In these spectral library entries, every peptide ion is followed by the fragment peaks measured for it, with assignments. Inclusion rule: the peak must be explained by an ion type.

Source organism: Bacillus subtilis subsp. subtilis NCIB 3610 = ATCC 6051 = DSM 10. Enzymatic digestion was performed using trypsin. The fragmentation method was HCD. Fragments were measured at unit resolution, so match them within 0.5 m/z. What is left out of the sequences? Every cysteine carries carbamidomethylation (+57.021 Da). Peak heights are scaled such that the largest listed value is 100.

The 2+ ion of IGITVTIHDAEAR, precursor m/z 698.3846
246.2	81	y2
284.2	36	b3
357.2	18	a4 or y3-H2O
367.2	50	b4-H2O
385.2	30	b4
397.2	13	y7-H2O(2+)
446.2	67	y4
456.9	61	y8(2+)
466.3	15	b5-H2O
557.2	79	y10(2+)
561.2	48	y5
567.2	16	b6-H2O
681.2	25	y6-NH3
811.3	47	y7
912.3	100	y8
1011.4	31	y9
1112.5	29	y10
Probability correct: 0.99

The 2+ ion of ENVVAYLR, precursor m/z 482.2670
226.1	27	b2-H2O
244.1	32	b2
270.2	8	y2-H2O
288.1	14	y2
325.2	27	b3-H2O
343.1	11	b3
434.2	6	y3-NH3
451.2	25	y3
522.3	100	y4
523.3	13	y4 isotope
621.2	78	y5
622.3	14	y5 isotope
720.3	25	y6
721.4	6	y6 isotope
Probability correct: 0.99

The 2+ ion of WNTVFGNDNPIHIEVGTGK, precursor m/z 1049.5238
204.2	31	y2
273.1	16	a2
284.1	57	b2-NH3
301.1	74	b2
305.2	30	y3
344.1	13	y4-H2O
362.2	100	y4
363.2	17	y4 isotope
384.1	92	b3-H2O
402.1	81	b3
403.3	22	b3 isotope
461.2	69	y5
462.1	25	y5 isotope
483.2	46	b4-H2O
501.3	17	b4
572.4	19	y6-H2O
590.4	88	y6
591.5	17	y6 isotope
703.1	39	y7
840.3	49	y8
1041.4	65	p-NH3(2+)
1164.5	18	y11
Probability correct: 0.99

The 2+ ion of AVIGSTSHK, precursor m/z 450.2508
284.1	15	b3 or y2
341.2	2	b4
356.3	10	y7-H2O(2+)
365.3	46	y7(2+)
371.2	6	y3
372.2	1	y3 isotope
472.2	6	y4
541.1	2	y5-H2O
559.2	14	y5
560.1	4	y5 isotope
598.2	10	b7-H2O or y6-H2O
616.2	100	y6
617.2	21	y6 isotope
711.2	11	y7-H2O
729.3	94	y7
730.3	26	y7 isotope
Probability correct: 0.99